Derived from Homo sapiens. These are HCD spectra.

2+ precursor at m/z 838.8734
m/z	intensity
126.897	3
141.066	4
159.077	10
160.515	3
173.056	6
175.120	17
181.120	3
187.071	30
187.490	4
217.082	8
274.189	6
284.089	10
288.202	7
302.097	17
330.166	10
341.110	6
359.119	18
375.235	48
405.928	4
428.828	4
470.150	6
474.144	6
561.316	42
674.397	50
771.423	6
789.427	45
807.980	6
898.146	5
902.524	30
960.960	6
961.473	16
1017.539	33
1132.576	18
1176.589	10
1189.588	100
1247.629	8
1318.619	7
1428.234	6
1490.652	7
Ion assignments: 175.120 (y(1)), 274.189 (y(2)), 375.235 (y(3)), 561.316 (y(4)), 674.397 (y(5)), 789.427 (y(6)), 902.524 (y(7)), 1017.539 (y(8)), 1132.576 (y(9)), 1189.588 (y(10)), 1318.619 (y(11)), 1490.652 (y(13)), 187.071 (b(2)), 302.097 (b(3)), 359.119 (b(4)), 771.423 (y(6)-18), 284.089 (b(3)-18), 341.110 (b(4)-18), 470.150 (b(5)-18), 159.077 (a(2)), 173.056 (int. DG)
Best candidate: GEDGEGDDLDLWTVR, very high, 99%
Calculated monoisotopic mass: 1675.7326 Da
Share of listed intensity explained: 82%
Bonds covered: 13 of 14